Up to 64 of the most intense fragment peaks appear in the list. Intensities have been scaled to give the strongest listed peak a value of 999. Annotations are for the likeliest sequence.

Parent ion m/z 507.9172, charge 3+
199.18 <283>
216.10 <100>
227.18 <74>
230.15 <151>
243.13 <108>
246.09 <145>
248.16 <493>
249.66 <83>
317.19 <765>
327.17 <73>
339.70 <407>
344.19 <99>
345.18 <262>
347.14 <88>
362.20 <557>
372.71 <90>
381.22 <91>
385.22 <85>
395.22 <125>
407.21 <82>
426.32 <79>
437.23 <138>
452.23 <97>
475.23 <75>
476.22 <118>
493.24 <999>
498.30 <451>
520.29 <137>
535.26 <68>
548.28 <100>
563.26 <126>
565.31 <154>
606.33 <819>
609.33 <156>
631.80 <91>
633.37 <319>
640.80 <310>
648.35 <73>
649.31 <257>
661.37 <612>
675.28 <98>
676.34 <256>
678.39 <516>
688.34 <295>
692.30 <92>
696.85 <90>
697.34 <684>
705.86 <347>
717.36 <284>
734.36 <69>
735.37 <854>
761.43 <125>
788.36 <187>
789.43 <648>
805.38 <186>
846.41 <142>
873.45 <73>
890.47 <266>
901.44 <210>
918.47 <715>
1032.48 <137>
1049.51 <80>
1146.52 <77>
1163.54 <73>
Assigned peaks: 230.15 (y2-H2O) | 248.16 (y2) | 344.19 (y3-H2O) | 345.18 (y3-NH3) | 347.14 (int MNT) | 362.20 (y3) | 381.22 (b3) | 475.23 (y4-H2O) | 476.22 (y4-NH3) | 493.24 (y4) | 606.33 (y5) | 640.80 (y10-NH3++) | 649.31 (y10++) | 696.85 (y11-H2O++) | 697.34 (y11-NH3++) | 705.86 (y11++)
Call: (pyro)-QLREYQDLMNTK
Confidence: more likely than not, 75%
Also possible: (pyro)-QLREYDQLMNTK - less likely, 25%

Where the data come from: organism=Mus musculus. Digestion: trypsin. Fragmentation by HCD; spectra measured on Orbitrap Exploris 480.